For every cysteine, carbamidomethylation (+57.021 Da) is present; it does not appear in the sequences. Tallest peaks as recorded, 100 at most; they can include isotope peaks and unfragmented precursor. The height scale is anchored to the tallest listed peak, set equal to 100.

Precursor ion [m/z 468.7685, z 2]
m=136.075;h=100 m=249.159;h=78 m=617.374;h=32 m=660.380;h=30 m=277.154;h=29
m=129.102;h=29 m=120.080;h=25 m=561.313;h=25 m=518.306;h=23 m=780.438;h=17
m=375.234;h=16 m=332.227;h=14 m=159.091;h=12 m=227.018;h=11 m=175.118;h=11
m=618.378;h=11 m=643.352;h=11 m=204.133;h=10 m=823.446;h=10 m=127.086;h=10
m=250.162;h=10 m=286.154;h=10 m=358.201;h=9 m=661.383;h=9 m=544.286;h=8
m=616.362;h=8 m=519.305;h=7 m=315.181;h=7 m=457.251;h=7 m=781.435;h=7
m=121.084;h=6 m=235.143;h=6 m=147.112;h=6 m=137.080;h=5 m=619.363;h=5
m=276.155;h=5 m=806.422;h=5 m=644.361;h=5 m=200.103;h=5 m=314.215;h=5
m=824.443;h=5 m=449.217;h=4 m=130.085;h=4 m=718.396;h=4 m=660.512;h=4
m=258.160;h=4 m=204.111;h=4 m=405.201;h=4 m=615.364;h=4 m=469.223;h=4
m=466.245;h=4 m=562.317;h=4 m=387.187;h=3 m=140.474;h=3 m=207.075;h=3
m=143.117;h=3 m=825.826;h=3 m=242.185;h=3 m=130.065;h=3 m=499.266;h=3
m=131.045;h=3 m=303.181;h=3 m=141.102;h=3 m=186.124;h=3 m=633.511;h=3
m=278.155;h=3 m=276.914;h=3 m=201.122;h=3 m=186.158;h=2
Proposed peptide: IYVWK(+43.01)GK
Probability correct: 0.85
Close rivals: another sequence or form, 0.15
Mods: carbamylation on K5 | Chemical formula: C46H69N11O10 | Monoisotopic mass: 935.5229 Da | Cleavages seen: 6 of 6 | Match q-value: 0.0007
Ions assigned: 129.102 y1-H2O, 130.085 y1-NH3, 136.075 Imm-Y, 137.080 Imm-Y 13C, 147.112 y1, 159.091 Imm-W, 186.124 y2-H2O, 204.133 y2, 249.159 a2, 250.162 a2 13C, 258.160 internal-VW-CO, 277.154 b2, 278.155 b2 13C, 286.154 internal-VW, 358.201 b5-H2O(2+), 375.234 y3, 449.217 internal-YVW, 457.251 internal-VWK(+43.01), 544.286 b4-H2O, 561.313 y4, 562.317 y4 13C, 643.352 y5-NH3, 644.361 y5-NH3 13C, 660.380 y5, 661.383 y5 13C, 806.422 y6-NH3, 823.446 y6, 824.443 y6 13C

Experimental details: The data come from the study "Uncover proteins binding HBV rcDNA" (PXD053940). The sample was sourced from Homo sapiens. Sample conditions: strain: HepG2-NTCP-K7; material: cell extract; time: 5 min; extract: streptavidin bead pull-down, urea elution. The proteins had been digested by trypsin. The instrument was Orbitrap Exploris 480, and the fragmentation method was HCD.